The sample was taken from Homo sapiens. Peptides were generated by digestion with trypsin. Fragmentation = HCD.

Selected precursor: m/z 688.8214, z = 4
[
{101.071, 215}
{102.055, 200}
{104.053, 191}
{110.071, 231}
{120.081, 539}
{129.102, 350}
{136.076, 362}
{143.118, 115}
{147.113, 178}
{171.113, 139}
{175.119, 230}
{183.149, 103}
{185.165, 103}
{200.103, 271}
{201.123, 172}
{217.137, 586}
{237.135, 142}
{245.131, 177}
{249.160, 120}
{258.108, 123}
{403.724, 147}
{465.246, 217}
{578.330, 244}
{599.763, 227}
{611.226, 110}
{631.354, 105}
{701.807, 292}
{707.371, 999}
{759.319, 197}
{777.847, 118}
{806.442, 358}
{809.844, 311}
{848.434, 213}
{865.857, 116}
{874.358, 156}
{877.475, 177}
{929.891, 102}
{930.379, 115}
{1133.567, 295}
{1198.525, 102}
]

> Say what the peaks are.
- 707.371: b6
- 120.081: F immonium
- 806.442: b7
- 809.844: y14++
- 701.807: y12++
- 200.103: int(AQ)
- 578.330: b5
- 110.071: H immonium
- 175.119: y1
- 599.763: y10++
- 465.246: b4
- 101.071: Q immonium
- 102.055: E immonium
- 759.319: y13++
- 104.053: M immonium
- 877.475: b8
- 874.358: y15++
- 403.724: b7++
- 237.135: b2
- 171.113: int(VA)
- 258.108: int(QE)
- 777.847: y14-CH4SO++
- 865.857: y15-NH3++
- 143.118: int(VA-CO)
- 611.226: y4
- 1198.525: y10
- 929.891: y16-NH3++

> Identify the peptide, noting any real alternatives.
HVDLLEVAQETDGFSGSDLKEM(ox)C(cam)R
Est. probability: 0.99

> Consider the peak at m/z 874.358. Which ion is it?
m/z 874.358 represents y15++, namely the last 15 residues (ETDGFSGSDLKEMCR), charge 2+.